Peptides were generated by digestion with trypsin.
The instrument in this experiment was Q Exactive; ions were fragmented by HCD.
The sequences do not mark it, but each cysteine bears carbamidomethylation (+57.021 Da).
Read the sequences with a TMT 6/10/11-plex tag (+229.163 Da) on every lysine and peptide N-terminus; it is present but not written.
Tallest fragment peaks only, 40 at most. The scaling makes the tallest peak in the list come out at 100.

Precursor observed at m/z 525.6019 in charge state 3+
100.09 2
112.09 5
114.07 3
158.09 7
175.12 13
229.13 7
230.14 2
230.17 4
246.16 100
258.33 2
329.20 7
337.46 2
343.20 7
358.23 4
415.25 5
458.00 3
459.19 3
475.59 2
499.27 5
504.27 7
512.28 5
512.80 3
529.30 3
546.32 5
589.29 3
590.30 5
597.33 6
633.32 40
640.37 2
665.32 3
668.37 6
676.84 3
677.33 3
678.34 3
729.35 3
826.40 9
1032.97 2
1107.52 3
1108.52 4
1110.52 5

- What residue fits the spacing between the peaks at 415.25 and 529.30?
  The peaks are 114.05 apart, matching asparagine (N) with residue mass 114.04.

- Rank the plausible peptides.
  {"GAGNRPGM(ox)EVDAR": "high"}

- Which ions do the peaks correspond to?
  175.12  y1
246.16  y2
589.29  y5
358.23  b2
415.25  b3
529.30  b4
343.20  b5^2+
665.32  b11^2+
158.09  y1-NH3
229.13  y2-NH3
729.35  y7-CH4SO
826.40  y8-CH4SO
668.37  b5-NH3
504.27  parent-CH4SO^3+
112.09  immonium R-NH3
230.17  cleaved tag

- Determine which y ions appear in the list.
  y1, y2 and y5.

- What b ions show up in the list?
  b2, b3, b4, b5 and b11.

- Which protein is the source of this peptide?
  Dihydropyrimidinase-like 3 (Dpysl3, E9PWE8), residues 74 to 86.